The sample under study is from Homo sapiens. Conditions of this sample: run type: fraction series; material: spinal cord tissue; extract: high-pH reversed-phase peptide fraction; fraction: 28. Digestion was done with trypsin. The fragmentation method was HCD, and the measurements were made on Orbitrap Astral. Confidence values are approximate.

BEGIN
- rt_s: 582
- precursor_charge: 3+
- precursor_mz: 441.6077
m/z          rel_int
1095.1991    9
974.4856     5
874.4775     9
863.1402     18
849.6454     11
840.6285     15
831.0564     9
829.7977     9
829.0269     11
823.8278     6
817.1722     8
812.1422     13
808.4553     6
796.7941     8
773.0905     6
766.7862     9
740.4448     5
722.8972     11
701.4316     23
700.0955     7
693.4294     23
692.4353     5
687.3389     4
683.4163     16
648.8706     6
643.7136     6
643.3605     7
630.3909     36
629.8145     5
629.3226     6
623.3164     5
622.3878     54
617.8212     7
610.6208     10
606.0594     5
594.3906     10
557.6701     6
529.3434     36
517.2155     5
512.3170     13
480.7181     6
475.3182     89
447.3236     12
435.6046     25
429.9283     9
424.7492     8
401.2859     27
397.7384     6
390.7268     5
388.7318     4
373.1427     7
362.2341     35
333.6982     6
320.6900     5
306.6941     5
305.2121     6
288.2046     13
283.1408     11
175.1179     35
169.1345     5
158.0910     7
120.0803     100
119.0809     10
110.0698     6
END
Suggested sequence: (+304.21)-GLFATQLIR [99%]
Formula: C55[13C]7H104N14[15N]2O15 | Calculated mass: 1321.8043 Da | Error: -2.3 ppm | Explained intensity: 63% | Taxon: Homo sapiens | Measured neutral mass: 1321.801 Da | Order taken from the database: none
Labelled peaks: immonium F 120.08; y1-NH3 158.09; y1 175.12; y2 288.20; whole tag 305.21; y5-H2O 2+ 306.69; b1 362.23; y3 401.29; y7 2+ 424.75; parent-H2O 3+ 435.60; a2 447.32; b2 475.32; y4-NH3 512.32; y4 529.34; a3 594.39; b3 622.39; y5 630.39; y6-H2O 683.42; b4 693.43; y6 701.43